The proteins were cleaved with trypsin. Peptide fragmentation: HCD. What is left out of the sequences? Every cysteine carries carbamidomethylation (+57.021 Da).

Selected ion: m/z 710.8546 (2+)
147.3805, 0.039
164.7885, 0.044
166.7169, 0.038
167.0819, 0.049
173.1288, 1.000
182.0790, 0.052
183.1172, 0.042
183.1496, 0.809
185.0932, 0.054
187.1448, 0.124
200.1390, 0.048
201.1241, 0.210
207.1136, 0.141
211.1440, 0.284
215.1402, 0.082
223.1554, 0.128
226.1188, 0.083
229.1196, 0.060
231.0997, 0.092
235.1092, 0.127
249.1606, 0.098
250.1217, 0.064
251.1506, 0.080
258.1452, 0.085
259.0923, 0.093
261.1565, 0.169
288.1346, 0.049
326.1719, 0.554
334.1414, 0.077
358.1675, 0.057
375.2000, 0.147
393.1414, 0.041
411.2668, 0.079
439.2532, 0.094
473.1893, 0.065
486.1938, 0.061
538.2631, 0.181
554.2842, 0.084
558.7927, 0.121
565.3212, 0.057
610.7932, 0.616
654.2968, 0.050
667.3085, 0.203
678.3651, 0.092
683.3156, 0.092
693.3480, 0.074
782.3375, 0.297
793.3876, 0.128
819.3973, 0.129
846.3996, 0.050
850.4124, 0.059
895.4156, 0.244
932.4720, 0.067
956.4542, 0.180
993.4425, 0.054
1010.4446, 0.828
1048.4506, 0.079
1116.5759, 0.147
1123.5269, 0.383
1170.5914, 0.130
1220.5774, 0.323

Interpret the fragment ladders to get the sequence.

With a charge of 2+, the precursor at m/z 710.8546 amounts to 1419.695 Da as a neutral molecule.

y ladder, read from the C-terminal end, beginning with water plus a proton (19.018):
y2 261.1565: +242.1387 = a mass that would fit E + L/I, or K + N
y3 375.2000: +114.0435 = N
y4 538.2631: +163.0631 = Y
y5 667.3085: +129.0454 = E
y6 782.3375: +115.0290 = D
y7 895.4156: +113.0781 = L/I
y8 1010.4446: +115.0290 = D
y9 1123.5269: +113.0823 = L/I
y10 1220.5774: +97.0505 = P
From the last y ion to the whole peptide (MH+): 200.12 = a mass that would fit L/I + S, or T + V

Starting from a proton (1.007), the b series reads from the N-terminus:
b2 201.1241: +200.1168 = a mass that would fit L/I + S, or T + V
b4 411.2668: +210.1427 = a mass that would fit L/I + P

Reading, N- to C-terminus: <gap 200.1168>PLDLDEYN<gap 242.1387> (unresolved stretches are given as masses). L is written for L/I.

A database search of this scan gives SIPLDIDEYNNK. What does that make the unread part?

200.1168 Da is SI, whose residues add up to 200.116.
242.1387 Da is NK, whose residues add up to 242.138.
Calculated mass 1419.688 Da; observed 1419.695 Da.

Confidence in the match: secure
Fragment matches:
261.1565	y2 +NK
375.2000	y3 +N
538.2631	y4 +Y
667.3085	y5 +E
782.3375	y6 +D
895.4156	y7 +I
1010.4446	y8 +D
1123.5269	y9 +L
1220.5774	y10 +P
610.7932	y10 2+
201.1241	b2 +SI
411.2668	b4 +PL
358.1675	y3-NH3
173.1288	a2
183.1496	internal IP-CO
211.1440	internal IP
229.1196	internal LD
326.1719	internal PLD
439.2532	internal IPLD
473.1893	internal DIDE
554.2842	internal PLDID